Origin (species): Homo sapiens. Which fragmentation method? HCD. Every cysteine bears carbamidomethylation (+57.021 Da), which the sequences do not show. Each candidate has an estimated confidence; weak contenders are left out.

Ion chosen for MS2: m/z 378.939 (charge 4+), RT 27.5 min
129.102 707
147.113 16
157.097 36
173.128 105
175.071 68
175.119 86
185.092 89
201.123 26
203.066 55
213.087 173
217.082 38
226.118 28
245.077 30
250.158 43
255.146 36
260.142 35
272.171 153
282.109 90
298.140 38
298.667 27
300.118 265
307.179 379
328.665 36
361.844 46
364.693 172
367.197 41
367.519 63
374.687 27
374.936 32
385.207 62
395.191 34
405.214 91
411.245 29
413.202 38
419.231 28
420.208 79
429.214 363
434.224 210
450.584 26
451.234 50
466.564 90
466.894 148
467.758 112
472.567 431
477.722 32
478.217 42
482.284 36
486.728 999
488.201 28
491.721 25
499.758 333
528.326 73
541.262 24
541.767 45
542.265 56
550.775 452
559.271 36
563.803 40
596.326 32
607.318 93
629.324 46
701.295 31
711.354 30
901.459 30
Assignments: y1 175.119, y2 272.171, y4^2+ 250.158, y5^2+ 307.179, y6^2+ 364.693, y7^2+ 429.214, y8^2+ 486.728, y9^2+ 550.775, y9^3+ 367.519, y10^2+ 607.318, y10^3+ 405.214, y11^3+ 434.224, y12^3+ 472.567, b2 213.087, b3 300.118, b4 413.202, b6^2+ 328.665, y2-17 255.146, y3-17 411.245, y4-17 482.284, y5-17 596.326, y5-17^2+ 298.667, y6-17 711.354, y7-18^2+ 420.208, y8-18^2+ 477.722, y8-17^2+ 478.217, y9-18^2+ 541.767, y9-17^2+ 542.265, b3-18 282.109, b4-18 395.191, a2 185.092, a4 385.207, parent-17^4+ 374.687, internal SL-28 173.128, internal DS-28 175.071, internal SL 201.123, internal DS 203.066, internal DE-28 217.082, internal DE 245.077, internal KDED 488.201, parent-17^4+ isotope 374.936
Proposed sequence: PDSLKDEDNARPR 0.99
Modifications: none; Calculated mass: 1511.7328 Da; Intensity explained: 72%; Cleavages seen: 11 of 12; Source protein: Forkhead box protein R2 (FOXR2, Q6PJQ5); Location: 254-266; Species: Homo sapiens; Observed mass: 1511.727 Da; Residues the ladder does not order: A10-R11